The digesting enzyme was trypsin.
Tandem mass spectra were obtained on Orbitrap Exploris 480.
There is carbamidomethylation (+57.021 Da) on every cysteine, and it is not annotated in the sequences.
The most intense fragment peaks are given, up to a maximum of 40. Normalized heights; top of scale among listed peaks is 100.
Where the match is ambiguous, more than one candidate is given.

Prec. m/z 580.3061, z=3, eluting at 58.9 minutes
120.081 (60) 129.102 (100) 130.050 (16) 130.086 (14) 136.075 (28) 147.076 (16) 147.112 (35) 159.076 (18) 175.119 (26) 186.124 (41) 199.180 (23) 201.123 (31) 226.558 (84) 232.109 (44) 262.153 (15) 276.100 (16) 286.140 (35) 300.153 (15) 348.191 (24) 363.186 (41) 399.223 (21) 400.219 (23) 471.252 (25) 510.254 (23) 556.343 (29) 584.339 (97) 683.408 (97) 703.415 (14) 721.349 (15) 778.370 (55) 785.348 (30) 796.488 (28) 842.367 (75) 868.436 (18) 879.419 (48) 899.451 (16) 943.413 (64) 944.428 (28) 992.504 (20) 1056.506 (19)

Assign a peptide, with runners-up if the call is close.
GKVDAIVLTGGM[Oxidation]AFSEK
Estimated confidence: firm

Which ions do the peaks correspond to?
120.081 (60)[immonium F] 129.102 (100)[y1-H2O] 130.050 (16)[?] 130.086 (14)[y1-NH3] 136.075 (28)[?] 147.076 (16)[?] 147.112 (35)[y1] 159.076 (18)[int TG] 175.119 (26)[?] 186.124 (41)[b2] 199.180 (23)[?] 201.123 (31)[?] 226.558 (84)[?] 232.109 (44)[?] 262.153 (15)[?] 276.100 (16)[int GM[Oxidation]A] 286.140 (35)[int VDA] 300.153 (15)[int DAI] 348.191 (24)[?] 363.186 (41)[y3] 399.223 (21)[int VDAI] 400.219 (23)[b4] 471.252 (25)[b5] 510.254 (23)[y4] 556.343 (29)[a6] 584.339 (97)[b6] 683.408 (97)[b7] 703.415 (14)[?] 721.349 (15)[y7-CH4SO] 778.370 (55)[y8-CH4SO] 785.348 (30)[y7] 796.488 (28)[b8] 842.367 (75)[y8] 868.436 (18)[?] 879.419 (48)[y9-CH4SO] 899.451 (16)[?] 943.413 (64)[y9] 944.428 (28)[?] 992.504 (20)[y10-CH4SO] 1056.506 (19)[y10]

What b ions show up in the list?
b2, b4, b5, b6, b7 and b8.

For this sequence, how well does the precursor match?
The m/z should be 580.3063 in theory, so the error is -0.4 ppm.

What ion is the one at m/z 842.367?
The annotation at m/z 842.367 is y8, which stands for the last 8 residues (GGMAFSEK), charge 1+.